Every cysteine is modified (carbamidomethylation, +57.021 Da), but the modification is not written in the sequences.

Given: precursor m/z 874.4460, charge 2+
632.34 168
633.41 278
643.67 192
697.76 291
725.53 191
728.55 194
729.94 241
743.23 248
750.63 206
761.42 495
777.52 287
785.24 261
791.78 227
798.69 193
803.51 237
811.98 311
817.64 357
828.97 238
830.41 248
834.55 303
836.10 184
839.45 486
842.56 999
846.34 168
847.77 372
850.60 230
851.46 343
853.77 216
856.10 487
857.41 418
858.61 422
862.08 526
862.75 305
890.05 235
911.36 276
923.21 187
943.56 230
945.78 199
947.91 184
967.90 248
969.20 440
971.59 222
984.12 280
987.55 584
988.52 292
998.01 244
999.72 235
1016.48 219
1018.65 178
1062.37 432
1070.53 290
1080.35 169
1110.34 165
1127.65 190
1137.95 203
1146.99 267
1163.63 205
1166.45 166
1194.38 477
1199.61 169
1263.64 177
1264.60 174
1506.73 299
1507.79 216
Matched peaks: 777.52 y6; 987.55 y8; 1263.64 y10; 725.53 y11²⁺; 1506.73 y12; 632.34 b5; 761.42 b6; 858.61 b7; 971.59 b8; 1070.53 b9; 1199.61 b10; 988.52 y8 isotope; 1264.60 y10 isotope; 1507.79 y12 isotope
Call: IKGWFEPLVEDMQR - firm, 99%
Modifications: none; Elemental formula: C80H122N20O22S; Calculated monoisotopic mass: 1746.8763 Da; Precursor mass error: +0.6 ppm; Precursor neutral mass: 1746.877 Da

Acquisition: Origin (species): Rattus norvegicus. Experimental condition: strain: Brown Norway; material: retina; health: ocular hypertension; treatment: hypertonic saline episcleral vein injection; time: 3 weeks after ocular hypertension. Protease used: trypsin. Spectra were acquired on LTQ Orbitrap Velos. MS2 resolution: low (0.5 m/z tolerance).